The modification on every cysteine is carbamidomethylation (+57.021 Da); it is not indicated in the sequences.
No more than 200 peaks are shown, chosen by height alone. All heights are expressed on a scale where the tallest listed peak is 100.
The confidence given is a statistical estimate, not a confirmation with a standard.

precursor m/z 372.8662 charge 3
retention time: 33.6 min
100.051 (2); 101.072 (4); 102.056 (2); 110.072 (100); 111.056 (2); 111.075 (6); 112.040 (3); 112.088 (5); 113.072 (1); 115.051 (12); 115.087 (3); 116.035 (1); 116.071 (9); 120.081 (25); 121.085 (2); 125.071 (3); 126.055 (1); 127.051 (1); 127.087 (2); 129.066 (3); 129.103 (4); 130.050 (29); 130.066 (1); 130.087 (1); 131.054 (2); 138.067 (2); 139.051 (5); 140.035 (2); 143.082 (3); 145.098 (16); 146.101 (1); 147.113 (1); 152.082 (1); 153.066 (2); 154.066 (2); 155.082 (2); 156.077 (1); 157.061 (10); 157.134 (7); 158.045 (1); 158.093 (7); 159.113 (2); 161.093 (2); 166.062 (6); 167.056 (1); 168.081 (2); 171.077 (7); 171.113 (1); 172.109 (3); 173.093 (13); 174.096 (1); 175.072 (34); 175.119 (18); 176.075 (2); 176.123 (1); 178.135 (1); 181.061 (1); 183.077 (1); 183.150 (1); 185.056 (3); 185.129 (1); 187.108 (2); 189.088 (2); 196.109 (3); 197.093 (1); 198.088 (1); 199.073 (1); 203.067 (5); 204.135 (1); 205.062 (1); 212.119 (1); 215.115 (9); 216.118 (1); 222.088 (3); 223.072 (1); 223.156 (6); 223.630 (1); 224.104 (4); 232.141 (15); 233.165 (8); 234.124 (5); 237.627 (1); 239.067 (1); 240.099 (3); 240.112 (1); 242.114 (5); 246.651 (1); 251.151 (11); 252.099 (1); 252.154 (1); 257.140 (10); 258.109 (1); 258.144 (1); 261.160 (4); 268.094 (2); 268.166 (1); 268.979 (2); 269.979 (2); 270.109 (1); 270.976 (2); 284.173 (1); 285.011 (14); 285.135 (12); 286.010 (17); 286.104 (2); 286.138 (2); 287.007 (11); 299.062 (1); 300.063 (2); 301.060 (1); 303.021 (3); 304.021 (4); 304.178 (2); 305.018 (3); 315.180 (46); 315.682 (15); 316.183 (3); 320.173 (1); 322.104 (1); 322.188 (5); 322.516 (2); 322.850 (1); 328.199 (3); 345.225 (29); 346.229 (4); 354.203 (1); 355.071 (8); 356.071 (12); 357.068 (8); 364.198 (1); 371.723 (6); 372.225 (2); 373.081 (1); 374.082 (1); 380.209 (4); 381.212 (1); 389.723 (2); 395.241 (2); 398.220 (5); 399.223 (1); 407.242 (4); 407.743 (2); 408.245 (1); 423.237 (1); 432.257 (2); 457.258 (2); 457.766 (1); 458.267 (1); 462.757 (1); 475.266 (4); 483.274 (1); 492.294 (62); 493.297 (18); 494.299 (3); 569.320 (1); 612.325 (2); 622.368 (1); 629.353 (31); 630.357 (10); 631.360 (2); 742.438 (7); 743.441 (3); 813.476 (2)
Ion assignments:
y1: 175.119
y2: 232.141
y3: 345.225
y4: 492.294
y4(2+): 246.651
y5: 629.353
y5(2+): 315.180
y6: 742.438
y7: 813.476
y7(2+): 407.242
y8(2+): 457.766
b2: 203.067
y1-17: 158.093
y2-17: 215.115
y3-17: 328.199
y4-17: 475.266
y5-17: 612.325
b2-18: 185.056
b3-18: 286.104
a2: 175.072
internal-TA-28: 145.098
internal-TA-18: 155.082
internal-AL-28: 157.134
internal-ST-28: 161.093
internal-ST-18: 171.077
internal-LG: 171.113
internal-TA: 173.093
internal-AL: 185.129
internal-ST: 189.088
internal-LH-28: 223.156
internal-FL-28: 233.165
internal-LH: 251.151
internal-HF-28: 257.140
internal-FL: 261.160
internal-HF: 285.135
internal-ALH: 322.188
internal-LHF: 398.220
internal-TALH: 423.237
imm H: 110.072
imm R-17: 112.088
imm F: 120.081
imm H isotope: 111.075
imm F isotope: 121.085
internal-TA-28 isotope: 146.101
internal-TA isotope: 174.096
a2 isotope: 176.075
y1 isotope: 176.123
y2-17 isotope: 216.118
internal-LH isotope: 252.154
internal-HF-28 isotope: 258.144
internal-HF isotope: 286.138
y5(2+) isotope: 315.682
y5(2+) 2nd isotope: 316.183
y3 isotope: 346.229
internal-LHF isotope: 399.223
y7(2+) isotope: 407.743
y7(2+) 2nd isotope: 408.245
y8(2+) isotope: 458.267
y4 isotope: 493.297
y4 2nd isotope: 494.299
y5 isotope: 630.357
y5 2nd isotope: 631.360
y6 isotope: 743.441
Likeliest peptide: DSTALHFLGR [secure]
Molecular formula: C49H77N15O15
Monoisotopic mass: 1115.5724 Da
Intensity explained: 67%
Bond coverage: 8 of 9
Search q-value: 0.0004
Source protein: Angiotensinogen (AGT, F6W4R2)
Organism: Equus caballus

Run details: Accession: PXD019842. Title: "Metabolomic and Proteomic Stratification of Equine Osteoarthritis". Species sampled: Equus caballus. The sample: material: synovial fluid; extract: native (no depletion). Proteins were proteolysed with trypsin. Instrument used: Q Exactive.